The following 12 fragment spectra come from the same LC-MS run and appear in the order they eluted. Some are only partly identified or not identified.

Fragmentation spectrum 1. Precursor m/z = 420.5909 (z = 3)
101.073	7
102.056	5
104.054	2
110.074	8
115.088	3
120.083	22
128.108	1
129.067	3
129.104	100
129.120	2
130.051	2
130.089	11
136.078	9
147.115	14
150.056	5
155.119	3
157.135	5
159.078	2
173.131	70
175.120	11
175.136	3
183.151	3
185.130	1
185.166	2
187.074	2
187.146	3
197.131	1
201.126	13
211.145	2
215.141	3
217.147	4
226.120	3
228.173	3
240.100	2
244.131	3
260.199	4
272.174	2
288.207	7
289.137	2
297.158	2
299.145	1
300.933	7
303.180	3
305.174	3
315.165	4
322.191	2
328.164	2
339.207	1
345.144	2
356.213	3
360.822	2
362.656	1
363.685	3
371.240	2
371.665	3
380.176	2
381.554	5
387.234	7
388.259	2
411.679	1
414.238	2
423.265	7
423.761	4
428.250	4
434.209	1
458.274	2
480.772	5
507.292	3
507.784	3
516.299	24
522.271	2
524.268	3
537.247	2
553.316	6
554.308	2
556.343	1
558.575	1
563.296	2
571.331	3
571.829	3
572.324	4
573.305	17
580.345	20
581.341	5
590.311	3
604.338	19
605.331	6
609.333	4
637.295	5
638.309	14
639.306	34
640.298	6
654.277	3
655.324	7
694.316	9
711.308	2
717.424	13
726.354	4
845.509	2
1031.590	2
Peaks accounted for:
147.12 → y1 +K
260.20 → y2 +L
388.26 → y3 +Q
604.34 → y5 +SE
717.42 → y6 +L
845.51 → y7 +K
423.27 → y7++
480.77 → y8++ +D
1031.59 → y9 +A
516.30 → y9++
580.35 → y10++ +K
387.23 → y10+++
228.17 → b2 +VK
414.24 → b4 +AD
129.10 → y1-H2O
130.09 → y1-NH3
371.24 → y3-NH3
507.29 → y9-H2O++
507.78 → y9-NH3++
571.33 → y10-H2O++
571.83 → y10-NH3++
211.15 → b2-NH3
345.14 → int SEQ
101.07 → Q immonium
102.06 → E immonium
Peptide: VKADKLSEQLK picked at isotope +1
Probability: 99%
Calculated monoisotopic mass: 1257.7293 Da
Species: Brochothrix thermosphacta
Measured neutral mass: 1258.751 Da (M+1 peak)

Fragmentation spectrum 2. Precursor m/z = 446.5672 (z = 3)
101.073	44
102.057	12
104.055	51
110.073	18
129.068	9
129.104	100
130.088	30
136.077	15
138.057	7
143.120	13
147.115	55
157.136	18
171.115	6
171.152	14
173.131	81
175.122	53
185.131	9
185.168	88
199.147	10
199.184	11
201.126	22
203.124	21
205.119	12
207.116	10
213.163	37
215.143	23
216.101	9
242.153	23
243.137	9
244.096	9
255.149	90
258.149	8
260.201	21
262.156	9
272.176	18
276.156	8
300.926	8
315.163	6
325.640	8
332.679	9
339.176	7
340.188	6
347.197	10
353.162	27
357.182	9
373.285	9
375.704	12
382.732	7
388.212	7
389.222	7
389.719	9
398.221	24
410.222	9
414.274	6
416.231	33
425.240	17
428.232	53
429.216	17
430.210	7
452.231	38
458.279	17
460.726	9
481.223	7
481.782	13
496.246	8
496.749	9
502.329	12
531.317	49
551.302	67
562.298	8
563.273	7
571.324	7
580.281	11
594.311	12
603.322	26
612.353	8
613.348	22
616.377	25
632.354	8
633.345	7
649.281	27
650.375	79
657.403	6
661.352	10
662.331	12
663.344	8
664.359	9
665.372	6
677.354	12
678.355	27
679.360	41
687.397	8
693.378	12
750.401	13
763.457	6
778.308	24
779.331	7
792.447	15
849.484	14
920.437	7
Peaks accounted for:
147.12 → y1 +K
260.20 → y2 +I
373.29 → y3 +I
502.33 → y4 +E
616.38 → y5 +N
603.32 → y10++
325.64 → b5++
129.10 → y1-H2O
130.09 → y1-NH3
571.32 → y10-CH4SO++
594.31 → y10-H2O++
101.07 → Q immonium
102.06 → E immonium
104.06 → M immonium
Peptide: MKQM(ox)DANEIIK picked at isotope +1
Probability: 90%
Calculated monoisotopic mass: 1335.6527 Da
Species: Brochothrix thermosphacta
Measured neutral mass: 1336.680 Da (M+1 peak)

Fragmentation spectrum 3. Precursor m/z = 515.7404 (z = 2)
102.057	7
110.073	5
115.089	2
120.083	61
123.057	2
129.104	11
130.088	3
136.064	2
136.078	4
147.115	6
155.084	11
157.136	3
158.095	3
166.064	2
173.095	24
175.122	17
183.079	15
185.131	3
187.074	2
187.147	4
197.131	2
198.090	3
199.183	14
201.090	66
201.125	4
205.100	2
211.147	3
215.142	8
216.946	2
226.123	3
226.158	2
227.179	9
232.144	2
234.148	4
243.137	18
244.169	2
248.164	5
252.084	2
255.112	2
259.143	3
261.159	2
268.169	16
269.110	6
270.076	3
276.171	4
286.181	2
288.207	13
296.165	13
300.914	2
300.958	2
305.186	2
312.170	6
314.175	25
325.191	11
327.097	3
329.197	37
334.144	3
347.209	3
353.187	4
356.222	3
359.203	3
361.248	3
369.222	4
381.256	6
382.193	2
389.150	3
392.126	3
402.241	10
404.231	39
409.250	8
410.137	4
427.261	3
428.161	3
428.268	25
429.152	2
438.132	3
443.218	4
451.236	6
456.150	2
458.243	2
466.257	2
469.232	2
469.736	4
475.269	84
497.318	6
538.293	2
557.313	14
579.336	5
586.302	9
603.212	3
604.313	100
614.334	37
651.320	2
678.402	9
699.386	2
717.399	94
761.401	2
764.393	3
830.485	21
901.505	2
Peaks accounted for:
175.12 → y1 +R
232.14 → y2 +G
329.20 → y3 +P
428.27 → y4 +V
557.31 → y5 +E
614.33 → y6 +G
761.40 → y7 +F
270.08 → b3 +D(-h2o)GD
603.21 → b6 +FGE
158.10 → y1-NH3
312.17 → y3-NH3
334.14 → int FGE
102.06 → E immonium
120.08 → F immonium
Peptide: D(-h2o)GDFGEVPGR
Probability: 45%
Other candidates: DGD(-h2o)FGEVPGR, probability 40%
The peaks do not settle the modification site.
Measured neutral mass: 1029.466 Da

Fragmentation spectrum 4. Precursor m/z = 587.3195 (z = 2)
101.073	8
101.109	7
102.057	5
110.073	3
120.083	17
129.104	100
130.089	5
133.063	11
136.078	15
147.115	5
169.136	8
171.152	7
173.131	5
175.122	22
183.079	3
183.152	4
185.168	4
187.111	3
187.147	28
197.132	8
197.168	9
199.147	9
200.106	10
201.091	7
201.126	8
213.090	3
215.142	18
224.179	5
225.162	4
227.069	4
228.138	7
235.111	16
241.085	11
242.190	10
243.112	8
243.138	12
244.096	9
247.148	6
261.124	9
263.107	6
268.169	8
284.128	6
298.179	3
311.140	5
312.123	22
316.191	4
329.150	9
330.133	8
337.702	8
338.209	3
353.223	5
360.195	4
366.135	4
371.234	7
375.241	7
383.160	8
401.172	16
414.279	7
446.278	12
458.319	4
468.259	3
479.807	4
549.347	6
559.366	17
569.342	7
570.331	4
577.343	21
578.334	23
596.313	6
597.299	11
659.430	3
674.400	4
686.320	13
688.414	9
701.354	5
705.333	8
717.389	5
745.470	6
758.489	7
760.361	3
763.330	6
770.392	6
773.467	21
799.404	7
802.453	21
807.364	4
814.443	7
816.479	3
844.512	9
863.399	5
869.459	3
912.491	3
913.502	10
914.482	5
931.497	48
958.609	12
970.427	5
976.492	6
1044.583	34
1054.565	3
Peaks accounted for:
330.13 → y3 +Q(-nh3)EA
401.17 → y4 +A
597.30 → y6 +PV
760.36 → y7 +Y
414.28 → b4
577.34 → b5 +Y
674.40 → b6 +P
337.70 → b6++
773.47 → b7 +V
844.51 → b8 +A
201.09 → y2-H2O
312.12 → y3-H2O
383.16 → y4-H2O
298.18 → b3-NH3
101.11 → a1
549.35 → a5
745.47 → a7
102.06 → E immonium
136.08 → Y immonium
Peptide: KVSVYPVAQ(-nh3)EA
Probability: 55%
Other candidates: another sequence or form, probability 45%
Measured neutral mass: 1172.624 Da

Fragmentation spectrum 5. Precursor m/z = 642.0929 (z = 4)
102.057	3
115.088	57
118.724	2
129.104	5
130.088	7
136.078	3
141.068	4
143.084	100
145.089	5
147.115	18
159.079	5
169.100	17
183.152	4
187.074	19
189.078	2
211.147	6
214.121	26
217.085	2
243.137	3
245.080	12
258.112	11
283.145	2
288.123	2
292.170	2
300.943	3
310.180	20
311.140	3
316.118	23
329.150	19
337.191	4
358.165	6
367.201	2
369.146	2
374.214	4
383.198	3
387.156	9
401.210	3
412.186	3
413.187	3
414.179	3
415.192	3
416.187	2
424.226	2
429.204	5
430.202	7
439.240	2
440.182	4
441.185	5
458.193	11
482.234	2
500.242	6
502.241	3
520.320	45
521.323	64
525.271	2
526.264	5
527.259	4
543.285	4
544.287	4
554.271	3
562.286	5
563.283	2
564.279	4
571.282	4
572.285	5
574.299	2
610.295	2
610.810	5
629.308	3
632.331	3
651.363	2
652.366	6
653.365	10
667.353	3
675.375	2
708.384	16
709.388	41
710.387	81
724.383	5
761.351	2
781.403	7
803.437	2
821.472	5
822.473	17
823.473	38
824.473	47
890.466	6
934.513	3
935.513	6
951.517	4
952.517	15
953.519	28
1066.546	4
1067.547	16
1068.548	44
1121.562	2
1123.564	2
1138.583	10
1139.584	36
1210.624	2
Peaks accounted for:
147.12 → y1 +K
675.38 → y6
803.44 → y7 +Q
890.47 → y8 +S
710.39 → b6
424.23 → b7++ +H
1123.56 → b9 +FE
562.29 → b9++
610.81 → b10++ +P
667.35 → b11++ +L
724.38 → b12++ +N
781.40 → b13++ +N
129.10 → y1-H2O
130.09 → y1-NH3
1139.58 → y20-NH3++
102.06 → E immonium
Peptide: IREDVPHFEPLNNLSQTQLADK picked at isotope +1
Probability: 90%
Calculated monoisotopic mass: 2563.3031 Da
Measured neutral mass: 2564.342 Da (M+1 peak)

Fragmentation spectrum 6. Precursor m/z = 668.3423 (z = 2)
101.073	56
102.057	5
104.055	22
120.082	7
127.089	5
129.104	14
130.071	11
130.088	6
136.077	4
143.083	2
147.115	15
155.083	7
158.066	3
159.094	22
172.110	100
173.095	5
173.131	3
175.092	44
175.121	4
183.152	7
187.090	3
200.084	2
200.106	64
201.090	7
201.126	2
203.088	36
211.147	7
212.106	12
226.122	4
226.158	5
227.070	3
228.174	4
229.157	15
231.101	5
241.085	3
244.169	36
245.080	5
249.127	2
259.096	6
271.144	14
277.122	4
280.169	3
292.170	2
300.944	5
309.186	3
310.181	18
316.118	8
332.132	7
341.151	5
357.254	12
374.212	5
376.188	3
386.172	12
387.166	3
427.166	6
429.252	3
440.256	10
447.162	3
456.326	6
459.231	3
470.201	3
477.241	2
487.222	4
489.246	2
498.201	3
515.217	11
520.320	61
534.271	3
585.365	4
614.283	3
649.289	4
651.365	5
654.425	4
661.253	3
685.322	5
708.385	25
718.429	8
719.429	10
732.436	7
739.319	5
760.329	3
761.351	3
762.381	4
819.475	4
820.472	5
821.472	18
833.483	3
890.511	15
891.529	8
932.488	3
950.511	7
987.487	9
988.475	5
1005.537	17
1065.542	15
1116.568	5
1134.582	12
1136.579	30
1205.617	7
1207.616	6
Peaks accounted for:
147.12 → y1 +K
310.18 → y2 +Y
520.32 → y4 +PL
651.37 → y5 +M
708.39 → y6 +G
821.47 → y7 +L
950.51 → y8 +E
1065.54 → y9 +D
1136.58 → y10 +A
1207.62 → y11 +A
200.11 → b2 +(cam)-AA
271.14 → b3 +A
386.17 → b4 +D
515.22 → b5 +E
685.32 → b7 +LG
129.10 → y1-H2O
130.09 → y1-NH3
292.17 → y2-H2O
101.07 → a1
172.11 → a2
487.22 → a5
143.08 → int AA
183.15 → int PL-CO
211.15 → int PL
227.07 → int DE-H2O
245.08 → int DE
316.12 → int ADE
374.21 → int PLY
102.06 → E immonium
104.06 → M immonium
136.08 → Y immonium
Peptide: (cam)-AAADELGMPLYK
Probability: 90%
Calculated monoisotopic mass: 1334.6540 Da
Species: Brochothrix thermosphacta
Measured neutral mass: 1334.670 Da

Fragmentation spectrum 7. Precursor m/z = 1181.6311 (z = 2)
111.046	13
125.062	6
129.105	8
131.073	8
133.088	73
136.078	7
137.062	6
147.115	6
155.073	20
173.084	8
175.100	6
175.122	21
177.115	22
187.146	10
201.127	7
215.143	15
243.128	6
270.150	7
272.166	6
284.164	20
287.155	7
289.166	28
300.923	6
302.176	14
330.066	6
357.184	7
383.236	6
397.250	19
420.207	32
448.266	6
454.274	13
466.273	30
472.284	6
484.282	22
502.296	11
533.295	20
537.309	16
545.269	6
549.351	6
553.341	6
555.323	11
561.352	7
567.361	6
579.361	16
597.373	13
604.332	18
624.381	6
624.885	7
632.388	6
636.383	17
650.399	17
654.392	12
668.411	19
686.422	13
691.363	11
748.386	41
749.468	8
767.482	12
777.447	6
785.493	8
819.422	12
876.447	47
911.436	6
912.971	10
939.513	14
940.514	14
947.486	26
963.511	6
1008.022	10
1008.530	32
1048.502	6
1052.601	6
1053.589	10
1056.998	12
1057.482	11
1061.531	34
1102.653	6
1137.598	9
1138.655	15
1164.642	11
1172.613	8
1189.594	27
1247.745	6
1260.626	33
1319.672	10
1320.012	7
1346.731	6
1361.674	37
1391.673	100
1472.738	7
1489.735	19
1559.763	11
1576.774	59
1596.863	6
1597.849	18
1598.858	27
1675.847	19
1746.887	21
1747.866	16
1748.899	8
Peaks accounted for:
175.12 → y1 +R
289.17 → y2 +N
420.21 → y3 +M
533.30 → y4 +L
604.33 → y5 +A
691.36 → y6 +S
748.39 → y7 +G
819.42 → y8 +A
876.45 → y9 +G
947.49 → y10 +A
1061.53 → y11 +N
1189.59 → y12 +Q
1260.63 → y13 +A
1361.67 → y14 +T
1489.74 → y15 +Q
1576.77 → y16 +S
1675.85 → y17 +V
1746.89 → y18 +A
215.14 → b2 +TL
302.18 → b3 +S
502.30 → b5 +LS
686.42 → b7 +IA
785.49 → b8 +V
1559.76 → y16-NH3
284.16 → b3-H2O
397.25 → b4-H2O
484.28 → b5-H2O
597.37 → b6-H2O
668.41 → b7-H2O
767.48 → b8-H2O
1596.86 → b17-NH3
187.15 → a2
1172.61 → parent-NH3++
201.13 → int LS
272.17 → int SIA
Peptide: TLSLSIAVSQTAQNAGAGSALMNR picked at isotope +1
Probability: 99%
Calculated monoisotopic mass: 2360.2118 Da
Measured neutral mass: 2361.248 Da (M+1 peak)

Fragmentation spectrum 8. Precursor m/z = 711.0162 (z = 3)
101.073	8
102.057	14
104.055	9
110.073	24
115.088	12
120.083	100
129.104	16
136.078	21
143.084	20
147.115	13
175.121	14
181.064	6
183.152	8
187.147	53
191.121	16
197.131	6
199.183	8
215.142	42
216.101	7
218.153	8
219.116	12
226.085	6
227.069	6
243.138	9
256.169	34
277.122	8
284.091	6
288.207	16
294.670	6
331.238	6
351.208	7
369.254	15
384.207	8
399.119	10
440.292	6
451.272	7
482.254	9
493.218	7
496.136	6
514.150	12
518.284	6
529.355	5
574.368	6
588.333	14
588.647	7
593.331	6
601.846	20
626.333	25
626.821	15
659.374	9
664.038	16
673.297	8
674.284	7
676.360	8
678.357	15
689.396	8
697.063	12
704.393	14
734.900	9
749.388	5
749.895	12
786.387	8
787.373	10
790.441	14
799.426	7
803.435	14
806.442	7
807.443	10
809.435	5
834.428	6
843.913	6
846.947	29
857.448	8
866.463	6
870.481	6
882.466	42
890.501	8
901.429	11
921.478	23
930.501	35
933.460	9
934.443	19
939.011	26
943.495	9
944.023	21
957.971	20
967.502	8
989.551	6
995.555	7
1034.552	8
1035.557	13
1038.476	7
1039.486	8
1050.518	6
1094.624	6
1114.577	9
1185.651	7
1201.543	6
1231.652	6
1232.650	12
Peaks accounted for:
147.12 → y1 +K
218.15 → y2 +A
331.24 → y3 +I
574.37 → y6 +SGV
689.40 → y7 +D
790.44 → y8 +T
921.48 → y9 +M
1050.52 → y10 +E
674.28 → b6
787.37 → b7 +L
934.44 → b8 +F
129.10 → y1-H2O
102.06 → E immonium
104.06 → M immonium
120.08 → F immonium
Peptide: TREGN(deam)DLFFEMTDSGVIAK
Probability: 75%
Other candidates: another sequence or form, probability 25%
Measured neutral mass: 2130.027 Da

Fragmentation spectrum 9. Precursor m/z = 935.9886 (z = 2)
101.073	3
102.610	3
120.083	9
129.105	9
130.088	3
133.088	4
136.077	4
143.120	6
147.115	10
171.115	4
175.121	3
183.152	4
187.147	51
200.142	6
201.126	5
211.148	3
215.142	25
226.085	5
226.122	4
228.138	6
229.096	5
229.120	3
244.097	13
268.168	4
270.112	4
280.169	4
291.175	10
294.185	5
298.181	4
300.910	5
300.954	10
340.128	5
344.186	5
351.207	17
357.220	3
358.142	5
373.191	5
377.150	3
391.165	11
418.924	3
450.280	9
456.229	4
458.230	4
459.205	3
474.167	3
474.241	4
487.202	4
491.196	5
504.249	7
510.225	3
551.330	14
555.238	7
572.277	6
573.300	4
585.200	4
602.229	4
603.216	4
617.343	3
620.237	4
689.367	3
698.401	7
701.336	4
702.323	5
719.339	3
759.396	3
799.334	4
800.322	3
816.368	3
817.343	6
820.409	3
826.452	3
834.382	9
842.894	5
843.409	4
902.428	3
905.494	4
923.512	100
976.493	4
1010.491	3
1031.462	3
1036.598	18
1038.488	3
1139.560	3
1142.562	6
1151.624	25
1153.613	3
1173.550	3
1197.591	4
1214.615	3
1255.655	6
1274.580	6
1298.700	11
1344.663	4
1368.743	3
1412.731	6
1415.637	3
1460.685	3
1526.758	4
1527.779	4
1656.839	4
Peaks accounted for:
147.12 → y1 +K
294.19 → y2 +F
351.21 → y3 +G
450.28 → y4 +V
551.33 → y5 +T
698.40 → y6 +F
826.45 → y7 +Q
923.51 → y8 +P
1036.60 → y9 +I
1151.62 → y10 +D
1298.70 → y11 +F
1412.73 → y12 +N
215.14 → b2 +TI
344.19 → b3 +E
458.23 → b4 +N
572.28 → b5 +N
719.34 → b6 +F
834.38 → b7 +D
129.11 → y1-H2O
130.09 → y1-NH3
905.49 → y8-H2O
701.34 → b6-H2O
702.32 → b6-NH3
816.37 → b7-H2O
817.34 → b7-NH3
187.15 → a2
183.15 → int IP-CO
201.13 → int TV
211.15 → int IP
226.09 → int EN-H2O
226.12 → int PQ
229.10 → int NN
229.12 → int DI
244.10 → int EN
340.13 → int ENN-H2O
358.14 → int ENN
373.19 → int PQF
377.15 → int NFD
474.24 → int PQFT
491.20 → int NNFD
101.07 → Q immonium
120.08 → F immonium
Peptide: TIENNFDIPQFTVGFK picked at isotope +1
Probability: 99%
Calculated monoisotopic mass: 1868.9309 Da
Measured neutral mass: 1869.963 Da (M+1 peak)

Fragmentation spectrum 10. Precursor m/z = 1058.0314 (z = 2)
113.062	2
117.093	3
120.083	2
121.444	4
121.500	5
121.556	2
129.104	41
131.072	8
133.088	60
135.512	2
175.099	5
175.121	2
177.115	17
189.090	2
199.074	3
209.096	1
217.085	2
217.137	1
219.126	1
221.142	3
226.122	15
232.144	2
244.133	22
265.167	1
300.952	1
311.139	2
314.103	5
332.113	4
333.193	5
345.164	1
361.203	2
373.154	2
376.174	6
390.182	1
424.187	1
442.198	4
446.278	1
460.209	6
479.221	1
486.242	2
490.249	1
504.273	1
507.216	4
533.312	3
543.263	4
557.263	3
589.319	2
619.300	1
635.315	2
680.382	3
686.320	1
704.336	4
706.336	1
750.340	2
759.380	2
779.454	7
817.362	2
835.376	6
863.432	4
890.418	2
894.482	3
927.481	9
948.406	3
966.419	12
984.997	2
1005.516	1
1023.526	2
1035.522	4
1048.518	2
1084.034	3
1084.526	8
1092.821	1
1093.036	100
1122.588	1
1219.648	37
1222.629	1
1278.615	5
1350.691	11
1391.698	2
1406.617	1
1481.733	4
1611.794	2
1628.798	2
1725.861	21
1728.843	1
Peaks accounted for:
175.12 → y1 +R
361.20 → y2 +W
490.25 → y3 +E
589.32 → y4 +V
1005.52 → y8
1278.62 → y11 +GTD
1391.70 → y12 +L
1611.79 → y14 +GY
390.18 → b4
927.48 → y16-H2O++
985.00 → y18-NH3++
373.15 → b4-NH3
486.24 → b5-NH3
543.26 → b6-NH3
706.34 → b7-NH3
1048.52 → parent-H2O++
120.08 → F immonium
Peptide: QGGFLGYLGTDSLTDVEWR picked at isotope +1
Probability: 90%
Calculated monoisotopic mass: 2113.0116 Da
Species: Brochothrix thermosphacta
Measured neutral mass: 2114.048 Da (M+1 peak)

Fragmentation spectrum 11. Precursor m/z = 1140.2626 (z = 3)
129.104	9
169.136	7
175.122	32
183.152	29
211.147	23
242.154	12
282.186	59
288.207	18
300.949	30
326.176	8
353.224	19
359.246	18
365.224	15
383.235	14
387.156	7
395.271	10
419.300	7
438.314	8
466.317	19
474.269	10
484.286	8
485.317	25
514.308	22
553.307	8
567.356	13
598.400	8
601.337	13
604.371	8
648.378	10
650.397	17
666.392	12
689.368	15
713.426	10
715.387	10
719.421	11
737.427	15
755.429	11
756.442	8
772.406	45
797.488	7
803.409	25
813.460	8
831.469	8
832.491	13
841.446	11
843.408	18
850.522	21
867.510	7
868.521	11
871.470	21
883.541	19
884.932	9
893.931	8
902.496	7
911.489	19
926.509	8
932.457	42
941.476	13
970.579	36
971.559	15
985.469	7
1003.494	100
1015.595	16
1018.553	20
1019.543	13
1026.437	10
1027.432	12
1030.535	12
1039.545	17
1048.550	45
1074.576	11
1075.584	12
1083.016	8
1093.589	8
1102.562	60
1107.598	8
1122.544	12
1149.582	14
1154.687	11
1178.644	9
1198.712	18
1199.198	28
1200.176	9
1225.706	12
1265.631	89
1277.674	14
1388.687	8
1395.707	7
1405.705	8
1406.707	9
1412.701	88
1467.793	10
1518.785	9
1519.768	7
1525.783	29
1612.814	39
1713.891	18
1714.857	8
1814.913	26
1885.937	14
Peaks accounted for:
175.12 → y1 +R
288.21 → y2 +L
514.31 → y4 +PE
601.34 → y5 +S
715.39 → y6 +N
772.41 → y7 +G
871.47 → y8 +V
1018.55 → y9 +F
1149.58 → y10 +M
1405.71 → y12 +QQ
1518.79 → y13 +I
911.49 → b7
1107.60 → b9 +PV
1388.69 → y12-NH3
884.93 → b15-NH3++
941.48 → b16-NH3++
1612.81 → b28-H2O++
1406.71 → y12 13C
Peptide: IHYLQQQPVM(ox)DDSLTIIQQMFVGNSPELR picked at isotope +2
Probability: 85%
Other candidates: another sequence or form, probability 15%
Calculated monoisotopic mass: 3415.6904 Da
Species: Brochothrix thermosphacta
Measured neutral mass: 3417.766 Da (M+2 peak)

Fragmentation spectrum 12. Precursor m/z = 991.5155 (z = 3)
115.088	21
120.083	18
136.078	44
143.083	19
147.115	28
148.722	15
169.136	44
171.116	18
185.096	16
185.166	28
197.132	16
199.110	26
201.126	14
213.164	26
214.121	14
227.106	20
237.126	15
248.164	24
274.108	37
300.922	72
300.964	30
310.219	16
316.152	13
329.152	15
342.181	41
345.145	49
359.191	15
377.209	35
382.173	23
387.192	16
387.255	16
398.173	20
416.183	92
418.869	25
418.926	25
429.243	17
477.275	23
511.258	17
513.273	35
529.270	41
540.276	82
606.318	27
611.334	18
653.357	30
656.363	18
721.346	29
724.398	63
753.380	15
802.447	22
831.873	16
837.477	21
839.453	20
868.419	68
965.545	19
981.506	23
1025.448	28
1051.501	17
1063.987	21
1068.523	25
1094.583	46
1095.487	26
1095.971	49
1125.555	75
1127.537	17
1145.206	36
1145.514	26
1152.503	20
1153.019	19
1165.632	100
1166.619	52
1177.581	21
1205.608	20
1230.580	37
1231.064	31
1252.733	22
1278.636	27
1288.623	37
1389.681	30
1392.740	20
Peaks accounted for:
147.12 → y1 +K
377.21 → y3 +TE
540.28 → y4 +Y
653.36 → y5 +I
724.40 → y6 +A
837.48 → y7 +I
965.55 → y8 +Q
1094.58 → y9 +E
1165.63 → y10 +A
1392.74 → y12 +NI
839.45 → y15++ +PTS
201.13 → b2 +VT
316.15 → b3 +D
429.24 → b4 +L
656.36 → b6 +LN
359.19 → y3-H2O
753.38 → b7-NH3
329.15 → int AEQ
342.18 → int LNN
387.19 → int TPTS
513.27 → int PTSNI
120.08 → F immonium
136.08 → Y immonium
Peptide: VTDLLNNM(ox)FETPTSNIAEQIAIYTEK picked at isotope +1
Probability: 80%
Other candidates: another sequence or form, probability 20%
Measured neutral mass: 2971.525 Da (M+1 peak)

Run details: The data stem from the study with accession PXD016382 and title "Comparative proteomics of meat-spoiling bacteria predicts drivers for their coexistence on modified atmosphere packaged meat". Sample conditions: material: bacterial cells; medium: meat simulation medium; time: exponential growth phase. Peptides were produced with trypsin as the protease. The measurements used Q Exactive HF-X as the mass spectrometer and HCD for fragmentation.